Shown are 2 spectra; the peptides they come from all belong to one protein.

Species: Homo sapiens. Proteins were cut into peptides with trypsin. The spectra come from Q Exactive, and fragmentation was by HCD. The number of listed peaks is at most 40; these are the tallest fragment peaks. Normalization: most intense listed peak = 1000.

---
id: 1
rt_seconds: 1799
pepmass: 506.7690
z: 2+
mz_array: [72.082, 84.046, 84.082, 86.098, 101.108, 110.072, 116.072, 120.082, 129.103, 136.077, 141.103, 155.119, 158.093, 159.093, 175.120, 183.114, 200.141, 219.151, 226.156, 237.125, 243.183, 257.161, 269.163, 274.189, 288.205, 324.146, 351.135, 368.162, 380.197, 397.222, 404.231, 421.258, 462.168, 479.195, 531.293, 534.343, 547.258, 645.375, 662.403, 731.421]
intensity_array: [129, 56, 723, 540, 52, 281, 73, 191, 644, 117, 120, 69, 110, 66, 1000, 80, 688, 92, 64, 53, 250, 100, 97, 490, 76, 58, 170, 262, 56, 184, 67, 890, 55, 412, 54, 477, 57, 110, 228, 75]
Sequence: KAC[+47.9847]QIFVR (0.90)
Peak annotations: 72.08 imm V; 84.05 imm Q-NH3; 84.08 imm K-NH3; 86.10 imm L/I; 101.11 a1; 120.08 imm F; 158.09 y1-NH3; 175.12 y1; 183.11 b2-NH3; 200.14 b2; 257.16 y2-NH3; 274.19 y2; 351.14 b3; 404.23 y3-NH3; 421.26 y3; 462.17 b4-NH3; 479.20 b4; 534.34 y4; 645.38 y5-NH3; 662.40 y5

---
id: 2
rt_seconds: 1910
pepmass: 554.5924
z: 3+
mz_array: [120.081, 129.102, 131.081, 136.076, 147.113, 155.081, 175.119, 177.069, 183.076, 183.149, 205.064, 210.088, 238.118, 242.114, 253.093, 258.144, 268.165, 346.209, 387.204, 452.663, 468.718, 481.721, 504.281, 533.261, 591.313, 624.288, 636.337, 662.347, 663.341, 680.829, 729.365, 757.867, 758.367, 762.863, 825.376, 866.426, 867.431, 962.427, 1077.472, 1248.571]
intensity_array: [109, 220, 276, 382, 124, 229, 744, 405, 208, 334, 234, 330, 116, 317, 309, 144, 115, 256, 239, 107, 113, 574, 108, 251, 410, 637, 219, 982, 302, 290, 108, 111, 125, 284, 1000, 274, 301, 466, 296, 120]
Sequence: M[+15.9949]GPLGLDHM[+31.9898]ASSIER (0.90)
Peak annotations: 155.08 internal GP; 175.12 y1; 177.07 a2; 205.06 b2; 238.12 b3-CH4SO; 253.09 internal DH; 268.17 internal GPL; 481.72 y8++; 504.28 y4; 533.26 precursor-CH4SO+++; 591.31 y5; 624.29 y11++; 636.34 b7-CH4SO; 662.35 y6; 680.83 y12++; 757.87 y14++; 758.37 y14++ isotope; 825.38 y7; 962.43 y8; 1077.47 y9

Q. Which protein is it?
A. Heterogeneous nuclear ribonucleoprotein M (HNRNPM, P52272).

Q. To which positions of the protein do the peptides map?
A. MGPLGLDHMASSIER (457-471), KACQIFVR (651-658).

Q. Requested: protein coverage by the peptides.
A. Residue count: 23 covered of 730 total (3%).